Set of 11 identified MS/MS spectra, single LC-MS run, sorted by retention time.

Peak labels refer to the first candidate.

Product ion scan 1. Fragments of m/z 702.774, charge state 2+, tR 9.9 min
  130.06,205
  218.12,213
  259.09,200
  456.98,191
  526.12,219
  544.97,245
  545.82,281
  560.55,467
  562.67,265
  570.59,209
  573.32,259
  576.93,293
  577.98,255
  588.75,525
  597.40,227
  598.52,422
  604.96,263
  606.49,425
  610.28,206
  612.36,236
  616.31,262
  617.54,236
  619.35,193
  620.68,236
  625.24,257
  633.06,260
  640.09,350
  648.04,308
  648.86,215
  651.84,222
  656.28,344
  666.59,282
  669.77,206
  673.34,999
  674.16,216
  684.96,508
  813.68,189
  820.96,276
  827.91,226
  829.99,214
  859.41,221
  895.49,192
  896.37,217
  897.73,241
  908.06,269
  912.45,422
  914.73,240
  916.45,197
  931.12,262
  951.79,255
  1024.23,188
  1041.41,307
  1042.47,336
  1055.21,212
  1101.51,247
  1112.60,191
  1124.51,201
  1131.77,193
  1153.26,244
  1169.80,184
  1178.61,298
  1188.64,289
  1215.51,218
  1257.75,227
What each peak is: y7 912.45 | y7²⁺ 456.98 | y8 +E 1041.41 | y9 +M[Oxidation] 1188.64 | y1-NH3 130.06 | y7-NH3 895.49
Likeliest peptide: SEM[Oxidation]ECQNQEYK (0.90)
Theoretical neutral mass: 1403.5333 Da
Bonds covered: 3 of 10
Protein: Keratin, type I cytoskeletal 13 (Krt13, P08730)
Protein positions: 371-381
Residues the ladder does not order: S1-E2, C5-K11

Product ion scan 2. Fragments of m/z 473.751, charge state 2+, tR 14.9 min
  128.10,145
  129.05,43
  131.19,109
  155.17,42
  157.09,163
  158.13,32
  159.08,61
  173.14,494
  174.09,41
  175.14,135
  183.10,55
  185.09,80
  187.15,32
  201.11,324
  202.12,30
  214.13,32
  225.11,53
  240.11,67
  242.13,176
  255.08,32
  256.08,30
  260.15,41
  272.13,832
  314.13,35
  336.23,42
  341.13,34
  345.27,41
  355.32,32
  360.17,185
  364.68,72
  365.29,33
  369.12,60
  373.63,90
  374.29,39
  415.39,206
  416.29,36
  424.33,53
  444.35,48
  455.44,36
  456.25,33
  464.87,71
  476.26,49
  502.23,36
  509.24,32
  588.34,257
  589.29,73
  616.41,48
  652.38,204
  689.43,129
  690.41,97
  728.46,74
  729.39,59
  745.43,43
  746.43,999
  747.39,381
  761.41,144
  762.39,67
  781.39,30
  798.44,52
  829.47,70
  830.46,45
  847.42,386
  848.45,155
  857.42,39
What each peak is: y1 +R 175.14 | y3 +AN 360.17 | y5 +LD 588.34 | y6 +T 689.43 | y7 +G 746.43 | y7²⁺ 373.63 | y8 +T 847.42 | b2 +VT 201.11 | y1-H2O 157.09 | y2-NH3 272.13 | y7-H2O 728.46 | y8-H2O 829.47 | y8-H2O²⁺ 415.39 | b2-H2O 183.10 | b3-H2O 240.11 | b4-H2O 341.13 | a2 173.14 | a5 444.35 | y5 iso1 589.29 | y7 iso1 747.39 | y8 iso1 848.45
Likeliest peptide: VTGTLDANR (0.90)
Theoretical neutral mass: 945.4880 Da
Bonds covered: 6 of 8
Protein: Fascin (Fscn1, Q61553)
Protein positions: 400-408
Residues the ladder does not order: L5-D6, A7-N8

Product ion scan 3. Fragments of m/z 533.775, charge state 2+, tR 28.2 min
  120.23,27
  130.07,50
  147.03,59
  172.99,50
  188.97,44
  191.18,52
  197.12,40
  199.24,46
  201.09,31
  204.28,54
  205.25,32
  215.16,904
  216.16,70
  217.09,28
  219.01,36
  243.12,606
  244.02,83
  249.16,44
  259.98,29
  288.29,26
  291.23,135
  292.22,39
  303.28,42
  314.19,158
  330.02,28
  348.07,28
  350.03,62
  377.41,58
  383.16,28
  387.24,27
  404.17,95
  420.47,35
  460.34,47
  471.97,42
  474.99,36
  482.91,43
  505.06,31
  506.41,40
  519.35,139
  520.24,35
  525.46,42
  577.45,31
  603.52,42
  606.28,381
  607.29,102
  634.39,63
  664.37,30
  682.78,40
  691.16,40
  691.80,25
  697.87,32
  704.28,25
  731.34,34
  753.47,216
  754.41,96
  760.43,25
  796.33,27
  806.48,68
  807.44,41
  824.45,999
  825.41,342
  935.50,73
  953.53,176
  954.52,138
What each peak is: y2 +GK 204.28 | y3 +S 291.23 | y4 +L 404.17 | y5 +D 519.35 | y6 +S 606.28 | y7 +F 753.47 | y8 +A 824.45 | y9 +E 953.53 | b2 +LE 243.12 | b3 +A 314.19 | y1-NH3 130.07 | y4-NH3 387.24 | y8-H2O 806.48 | y9-H2O 935.50 | a2 215.16 | immonium F 120.23 | y5 iso1 520.24 | y6 iso1 607.29 | y7 iso1 754.41 | y8 iso1 825.41
Likeliest peptide: LEAFSDLSGK (0.99)
Theoretical neutral mass: 1065.5342 Da
Bonds covered: 8 of 9
Residues the ladder does not order: G9-K10

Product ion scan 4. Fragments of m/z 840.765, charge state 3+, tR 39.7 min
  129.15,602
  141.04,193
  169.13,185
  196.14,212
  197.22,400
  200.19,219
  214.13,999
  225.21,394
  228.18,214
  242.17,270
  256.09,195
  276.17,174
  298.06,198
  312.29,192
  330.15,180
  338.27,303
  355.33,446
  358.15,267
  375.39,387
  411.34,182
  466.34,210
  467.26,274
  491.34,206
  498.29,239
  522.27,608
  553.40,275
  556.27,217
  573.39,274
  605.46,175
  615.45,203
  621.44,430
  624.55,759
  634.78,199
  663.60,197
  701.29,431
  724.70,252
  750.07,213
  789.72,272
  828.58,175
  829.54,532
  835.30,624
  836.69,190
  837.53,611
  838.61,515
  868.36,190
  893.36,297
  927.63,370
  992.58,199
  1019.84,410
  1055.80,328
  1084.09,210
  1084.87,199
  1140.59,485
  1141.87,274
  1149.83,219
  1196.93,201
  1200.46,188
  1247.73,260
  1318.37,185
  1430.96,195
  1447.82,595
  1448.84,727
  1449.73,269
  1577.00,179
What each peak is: y3 +NNK 375.39 | y4 +F 522.27 | y5 +V 621.44 | y7 +SE 837.53 | y11 1247.73 | y11²⁺ 624.55 | y13 +PC 1447.82 | y13²⁺ 724.70 | y21²⁺ 1196.93 | b2 +QL 242.17 | b3 +L 355.33 | y1-H2O 129.15 | y11-H2O²⁺ 615.45 | b2-NH3 225.21 | b3-NH3 338.27 | b4-H2O 466.34 | b5-H2O 553.40 | b7-H2O 828.58 | b8-H2O 927.63 | a2 214.13
Likeliest peptide: QLLESFQVKPCPEAISEVFNNK (0.90)
Theoretical neutral mass: 2519.2730 Da
Bonds covered: 9 of 21
Protein: CD9 antigen (Cd9, P40240)
Protein positions: 169-190
Residues the ladder does not order: E4-K9, P10-C11, P12-I15, S16-E17, N20-K22

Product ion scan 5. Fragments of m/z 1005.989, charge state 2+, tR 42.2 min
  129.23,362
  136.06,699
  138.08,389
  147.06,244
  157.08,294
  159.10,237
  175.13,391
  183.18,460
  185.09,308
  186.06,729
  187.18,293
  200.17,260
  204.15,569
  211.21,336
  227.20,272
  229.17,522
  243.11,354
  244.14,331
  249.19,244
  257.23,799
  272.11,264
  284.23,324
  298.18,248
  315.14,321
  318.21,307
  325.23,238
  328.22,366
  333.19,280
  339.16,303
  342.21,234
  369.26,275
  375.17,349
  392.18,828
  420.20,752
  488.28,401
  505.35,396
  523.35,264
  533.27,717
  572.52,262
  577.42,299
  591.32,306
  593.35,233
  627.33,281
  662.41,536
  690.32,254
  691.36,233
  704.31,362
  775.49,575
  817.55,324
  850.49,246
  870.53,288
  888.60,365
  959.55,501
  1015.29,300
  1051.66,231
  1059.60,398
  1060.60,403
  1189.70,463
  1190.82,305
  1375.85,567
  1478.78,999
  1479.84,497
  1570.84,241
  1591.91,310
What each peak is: y1 +K 147.06 | y2 +G 204.15 | y3 +E 333.19 | y6 +ESI 662.41 | y7 +I 775.49 | y8 +L 888.60 | y9 +A 959.55 | y10 +T 1060.60 | y11 +E 1189.70 | y13 +GE 1375.85 | y14 +C 1478.78 | y15 +I 1591.91 | b2 +GA 129.23 | b3 +G 186.06 | b4 +A 257.23 | b5 +Y 420.20 | y8-H2O 870.53 | y5 or b6 533.27 | immonium Y 136.06 | y11 iso1 1190.82 | y14 iso1 1479.84
Likeliest peptide: GAGAYICGEETALIESIEGK (0.99)
Theoretical neutral mass: 2009.9616 Da
Bonds covered: 15 of 19
Protein: NADH dehydrogenase [ubiquinone] flavoprotein 1, mitochondrial (Ndufv1, Q91YT0)
Protein positions: 200-219
Residues the ladder does not order: G1-A2, G8-E9, E15-I17

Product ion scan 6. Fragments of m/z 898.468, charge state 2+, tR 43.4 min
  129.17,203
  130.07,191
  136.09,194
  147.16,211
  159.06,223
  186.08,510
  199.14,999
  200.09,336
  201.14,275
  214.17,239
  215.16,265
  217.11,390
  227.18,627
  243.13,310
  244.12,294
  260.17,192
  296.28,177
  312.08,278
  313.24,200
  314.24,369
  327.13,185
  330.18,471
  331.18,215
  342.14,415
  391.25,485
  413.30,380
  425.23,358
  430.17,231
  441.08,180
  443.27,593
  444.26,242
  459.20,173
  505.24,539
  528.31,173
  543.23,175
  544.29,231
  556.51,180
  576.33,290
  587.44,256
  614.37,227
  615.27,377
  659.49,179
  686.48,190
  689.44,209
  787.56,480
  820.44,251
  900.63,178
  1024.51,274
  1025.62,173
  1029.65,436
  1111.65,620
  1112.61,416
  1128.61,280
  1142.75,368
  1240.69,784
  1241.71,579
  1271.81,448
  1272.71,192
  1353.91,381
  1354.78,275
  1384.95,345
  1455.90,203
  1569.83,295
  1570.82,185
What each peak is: y1 +K 147.16 | y3 +PF 391.25 | y4 +N 505.24 | y5 +A 576.33 | y6 +L 689.44 | y7 +M 820.44 | y9 +GF 1024.51 | y10 +S 1111.65 | y11 +E 1240.69 | y12 +I 1353.91 | y14 +SE 1569.83 | b2 +IL 227.18 | b3 +S 314.24 | b4 +E 443.27 | y1-H2O 129.17 | b3-H2O 296.28 | b4-H2O 425.23 | a2 199.14 | a5 528.31 | y10²⁺ or b5 556.51 | b4 iso1 444.26 | y9 iso1 1025.62 | y10 iso1 1112.61 | y11 iso1 1241.71 | y12 iso1 1354.78 | y14 iso1 1570.82
Likeliest peptide: ILSEIESGFMLANPFK (0.99)
Theoretical neutral mass: 1794.9226 Da
Bonds covered: 12 of 15
Protein: Sodium channel protein type 7 subunit alpha (Scn7a, B1AYL1)
Protein positions: 1595-1610
Residues the ladder does not order: G8-F9, P14-F15

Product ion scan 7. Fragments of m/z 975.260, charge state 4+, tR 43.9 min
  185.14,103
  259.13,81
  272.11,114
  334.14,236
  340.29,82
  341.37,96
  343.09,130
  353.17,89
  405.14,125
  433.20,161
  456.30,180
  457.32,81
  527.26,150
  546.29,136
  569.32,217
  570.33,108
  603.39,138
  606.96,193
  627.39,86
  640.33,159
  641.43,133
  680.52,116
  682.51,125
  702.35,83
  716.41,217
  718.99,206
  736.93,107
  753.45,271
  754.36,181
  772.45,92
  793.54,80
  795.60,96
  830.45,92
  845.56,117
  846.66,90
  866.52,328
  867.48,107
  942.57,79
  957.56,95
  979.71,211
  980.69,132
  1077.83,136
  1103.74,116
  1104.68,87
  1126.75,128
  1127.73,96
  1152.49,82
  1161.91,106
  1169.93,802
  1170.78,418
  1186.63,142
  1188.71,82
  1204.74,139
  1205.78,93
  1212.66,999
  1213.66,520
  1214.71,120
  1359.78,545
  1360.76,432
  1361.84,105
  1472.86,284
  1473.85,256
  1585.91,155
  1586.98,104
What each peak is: y5 702.35 | y6 +Q 830.45 | y10 1212.66 | y10²⁺ 606.96 | y11 +F 1359.78 | y12 +L 1472.86 | y12²⁺ 736.93 | y13 +L 1585.91 | y13²⁺ 793.54 | y19²⁺ 1077.83 | y19³⁺ 718.99 | y21²⁺ +PS 1169.93 | b3 +FAD 334.14 | b4 +V 433.20 | b5 +L 546.29 | b6 +G 603.39 | b7 +L 716.41 | b8 +E 845.56 | b11-H2O 1186.63 | y11²⁺ or y18-H2O³⁺ 680.52 | b11 or b24-H2O²⁺ 1204.74 | y11 iso1 1360.76 | y12 iso1 1473.85 | y13 iso1 1586.98
Likeliest peptide: FADVLGLEEETLGSVPSPACALLLLFPLTAQHENFR (0.90)
Theoretical neutral mass: 3897.0023 Da
Bonds covered: 14 of 35
Protein: Ubiquitin carboxyl-terminal hydrolase isozyme L1 (Uchl1, Q9R0P9)
Protein positions: 28-63
Residues the ladder does not order: F1-D3, E9-V15, P16-S17, P18-L23, P27-A30, H32-R36

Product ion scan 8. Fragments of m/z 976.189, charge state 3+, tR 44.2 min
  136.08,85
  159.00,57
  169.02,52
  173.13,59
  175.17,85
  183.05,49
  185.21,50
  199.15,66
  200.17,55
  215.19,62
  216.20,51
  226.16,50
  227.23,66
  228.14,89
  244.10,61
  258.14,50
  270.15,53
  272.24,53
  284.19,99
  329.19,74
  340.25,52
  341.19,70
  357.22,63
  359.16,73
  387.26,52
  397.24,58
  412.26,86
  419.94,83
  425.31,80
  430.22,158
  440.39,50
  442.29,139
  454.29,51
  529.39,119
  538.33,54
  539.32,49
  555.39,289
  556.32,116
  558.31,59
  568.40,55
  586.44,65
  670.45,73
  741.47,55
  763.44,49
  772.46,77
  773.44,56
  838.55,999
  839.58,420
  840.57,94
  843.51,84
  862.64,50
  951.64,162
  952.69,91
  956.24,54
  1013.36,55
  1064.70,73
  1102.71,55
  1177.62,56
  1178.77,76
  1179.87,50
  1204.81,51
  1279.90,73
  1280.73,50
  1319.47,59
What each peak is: y1 +R 175.17 | y4 +PGL 442.29 | y5 +L 555.39 | y6 +D 670.45 | y7 +A 741.47 | y8 +P 838.55 | y8²⁺ 419.94 | y9 +I 951.64 | y10 +L 1064.70 | y11 +N 1178.77 | y12 +T 1279.90 | b3 +AAD 258.14 | b4 +T 359.16 | b5 +A 430.22 | b6 +V 529.39 | b7 +G 586.44 | b8 +W 772.46 | b9 +A 843.51 | y4-NH3 425.31 | b4-H2O 341.19 | b5-H2O 412.26 | b7-H2O 568.40 | b23-H2O²⁺ 1177.62 | a7 558.31 | immonium Y 136.08 | y5 iso1 556.32 | y8 iso1 839.58 | y9 iso1 952.69 | y11 iso1 1179.87 | y12 iso1 1280.73
Likeliest peptide: AADTAVGWALGYMLNLTNLIPADLPGLR (0.99)
Theoretical neutral mass: 2925.5422 Da
Bonds covered: 17 of 27
Protein: Ectonucleoside triphosphate diphosphohydrolase 2 (Entpd2, O55026)
Protein positions: 429-456
Residues the ladder does not order: A1-D3, L10-L16, P25-L27

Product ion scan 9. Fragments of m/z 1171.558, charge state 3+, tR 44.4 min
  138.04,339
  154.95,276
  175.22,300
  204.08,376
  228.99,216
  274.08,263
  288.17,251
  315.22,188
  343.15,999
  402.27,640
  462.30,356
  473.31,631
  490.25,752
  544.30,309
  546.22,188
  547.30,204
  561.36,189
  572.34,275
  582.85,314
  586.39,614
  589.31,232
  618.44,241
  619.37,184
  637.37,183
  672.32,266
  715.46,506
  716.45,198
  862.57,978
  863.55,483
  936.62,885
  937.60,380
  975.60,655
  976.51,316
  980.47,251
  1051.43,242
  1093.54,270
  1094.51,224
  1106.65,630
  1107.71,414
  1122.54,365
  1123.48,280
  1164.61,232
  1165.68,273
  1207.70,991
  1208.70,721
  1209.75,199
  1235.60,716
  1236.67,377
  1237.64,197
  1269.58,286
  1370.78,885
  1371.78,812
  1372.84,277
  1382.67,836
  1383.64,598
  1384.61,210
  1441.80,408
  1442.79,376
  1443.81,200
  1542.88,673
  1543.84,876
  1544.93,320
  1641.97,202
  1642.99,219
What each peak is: y1 +R 175.22 | y2 +L 288.17 | y3 +N 402.27 | y4 +A 473.31 | y5 +I 586.39 | y6 +E 715.46 | y7 +F 862.57 | y8 +L 975.60 | y9 +M 1106.65 | y10 +T 1207.70 | y11 +Y 1370.78 | y12 +A 1441.80 | y13 +T 1542.88 | y14 +V 1641.97 | b5 572.34 | b10 1093.54 | b10²⁺ 547.30 | b11 +A 1164.61 | b12 +A 1235.60 | b12²⁺ 618.44 | b13 +F 1382.67 | b17²⁺ 936.62 | b23²⁺ 1269.58 | prec-H2O³⁺ 1165.68 | y6 iso1 716.45 | y7 iso1 863.55 | y8 iso1 976.51 | b10 iso1 1094.51 | y9 iso1 1107.71 | y10 iso1 1208.70 | b12 iso1 1236.67 | y11 iso1 1371.78 | b13 iso1 1383.64 | y12 iso1 1442.79 | y14 iso1 1642.99
Likeliest peptide: IPDDMSFSEAAAFPMNFVTAYTMLFEIANLR (0.99)
Theoretical neutral mass: 3511.6502 Da
Bonds covered: 19 of 30
Residues the ladder does not order: I1-M5, S6-A10, P14-F17

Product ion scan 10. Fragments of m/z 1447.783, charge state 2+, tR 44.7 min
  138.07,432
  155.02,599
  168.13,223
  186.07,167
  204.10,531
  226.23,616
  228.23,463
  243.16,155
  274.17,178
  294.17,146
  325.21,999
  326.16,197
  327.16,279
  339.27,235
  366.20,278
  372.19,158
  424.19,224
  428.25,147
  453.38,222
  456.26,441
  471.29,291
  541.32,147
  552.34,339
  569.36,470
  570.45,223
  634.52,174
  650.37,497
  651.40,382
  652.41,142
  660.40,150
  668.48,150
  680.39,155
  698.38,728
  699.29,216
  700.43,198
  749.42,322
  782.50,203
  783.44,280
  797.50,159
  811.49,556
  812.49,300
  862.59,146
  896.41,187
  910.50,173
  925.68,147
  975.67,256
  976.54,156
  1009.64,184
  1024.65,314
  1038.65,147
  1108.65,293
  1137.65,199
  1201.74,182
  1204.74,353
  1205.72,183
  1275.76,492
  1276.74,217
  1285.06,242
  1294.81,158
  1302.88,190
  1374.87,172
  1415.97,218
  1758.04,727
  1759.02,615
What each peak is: y2 +FK 294.17 | y6 650.37 | y7 +V 749.42 | y8 +L 862.59 | y9 +L 975.67 | y12 +GGD 1204.74 | y13 +A 1275.76 | y18 1758.04 | y25²⁺ 1285.06 | b2 +VQ 228.23 | b3 +V 327.16 | b4 +P 424.19 | b5 +Q 552.34 | b7 +VM 782.50 | b9 +LE 1024.65 | b10 +L 1137.65 | b6-NH3 634.52 | y14 or b13-H2O 1374.87 | y9 iso1 976.54 | y12 iso1 1205.72 | y13 iso1 1276.74 | y18 iso1 1759.02
Likeliest peptide: VQVPQVMLELPGTQVAGGDLLVGEGIFK (0.99)
Theoretical neutral mass: 2893.5623 Da
Bonds covered: 14 of 27
Protein: Periaxin (Prx, O55103)
Protein positions: 1121-1148
Residues the ladder does not order: V1-Q2, V6-M7, L8-E9, P11-V15, G17-D19, G23-I26, F27-K28

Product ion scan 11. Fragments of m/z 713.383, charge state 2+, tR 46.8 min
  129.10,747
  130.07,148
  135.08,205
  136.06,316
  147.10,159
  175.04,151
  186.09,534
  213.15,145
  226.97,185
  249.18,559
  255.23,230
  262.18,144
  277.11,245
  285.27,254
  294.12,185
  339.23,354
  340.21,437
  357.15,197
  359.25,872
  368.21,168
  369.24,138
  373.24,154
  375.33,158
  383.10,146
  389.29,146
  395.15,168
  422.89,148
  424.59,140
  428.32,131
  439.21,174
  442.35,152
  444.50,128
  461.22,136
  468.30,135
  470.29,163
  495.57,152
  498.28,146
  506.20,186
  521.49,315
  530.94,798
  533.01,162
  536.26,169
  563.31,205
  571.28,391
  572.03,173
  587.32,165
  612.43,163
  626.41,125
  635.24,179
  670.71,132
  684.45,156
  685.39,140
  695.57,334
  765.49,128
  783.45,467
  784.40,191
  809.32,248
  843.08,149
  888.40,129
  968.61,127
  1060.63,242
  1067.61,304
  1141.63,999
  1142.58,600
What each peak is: y1 +K 147.10 | y2 +D 262.18 | y3 +P 359.25 | y5 +EV 587.32 | y11 1141.63 | y11²⁺ 571.28 | b3 +VGK 285.27 | b5 +PG 439.21 | b10 968.61 | b11 +V 1067.61 | a2 129.10 | y11 iso1 1142.58
Likeliest peptide: VGKPGEASIEVPDK (0.99)
Theoretical neutral mass: 1424.7511 Da
Bonds covered: 7 of 13
Protein: Periaxin (Prx, O55103)
Protein positions: 764-777
Residues the ladder does not order: V1-K3, P4-G5, E6-I9

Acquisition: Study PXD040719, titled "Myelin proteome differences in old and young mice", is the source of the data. Sample origin: Mus musculus. The sample: strain: C57BL/6J; material: sciatic nerve myelin fraction (pooled nerves); extract: myelin isolated by sucrose gradient ultracentrifugation. Proteins were digested with trypsin. Peptides were fragmented with HCD and the spectra were recorded on Orbitrap Fusion Lumos. Low-resolution MS/MS; allow 0.5 m/z on fragment masses.